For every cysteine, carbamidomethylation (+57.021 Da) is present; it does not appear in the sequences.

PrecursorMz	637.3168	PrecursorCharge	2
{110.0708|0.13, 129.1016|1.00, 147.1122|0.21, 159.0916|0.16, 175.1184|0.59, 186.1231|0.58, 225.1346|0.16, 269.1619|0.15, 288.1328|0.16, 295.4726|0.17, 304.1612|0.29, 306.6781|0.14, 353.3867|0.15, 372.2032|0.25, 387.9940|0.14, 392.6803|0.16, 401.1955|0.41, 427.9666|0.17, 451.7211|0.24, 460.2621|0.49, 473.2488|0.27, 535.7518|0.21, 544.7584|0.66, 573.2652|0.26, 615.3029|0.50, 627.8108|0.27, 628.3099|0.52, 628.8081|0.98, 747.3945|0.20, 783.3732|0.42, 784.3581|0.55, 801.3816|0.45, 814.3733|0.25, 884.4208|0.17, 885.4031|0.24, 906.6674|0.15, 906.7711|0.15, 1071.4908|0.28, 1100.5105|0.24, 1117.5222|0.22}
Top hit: GKWTPEDRER
Assignment confidence: 99%
Calculated mass: 1272.6211 Da; Intensity explained: 65%; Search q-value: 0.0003; Observed mass: 1272.619 Da; Residues whose order the peaks leave open: G1-K2, P5-D7
What each peak is:
159.0916,imm(W)
175.1184,y1
186.1231,b2
288.1328,internal-WT
304.1612,y2
372.2032,b3
392.6803,y6-NH3²⁺
401.1955,y6²⁺
451.7211,y7²⁺
460.2621,y3
473.2488,b4
535.7518,y8-H2O²⁺
544.7584,y8²⁺
628.3099,prec-H2O²⁺
628.8081,prec-NH3²⁺
783.3732,y6-H2O
784.3581,y6-NH3
801.3816,y6
814.3733,b7
884.4208,y7-H2O
885.4031,y7-NH3
1071.4908,y8-NH3

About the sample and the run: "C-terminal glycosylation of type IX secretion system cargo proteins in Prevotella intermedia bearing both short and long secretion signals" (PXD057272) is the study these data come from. In terms of species, the sample is from Prevotella intermedia ATCC 25611 = DSM 20706. Digested with trypsin. Instrument = Orbitrap Fusion Lumos.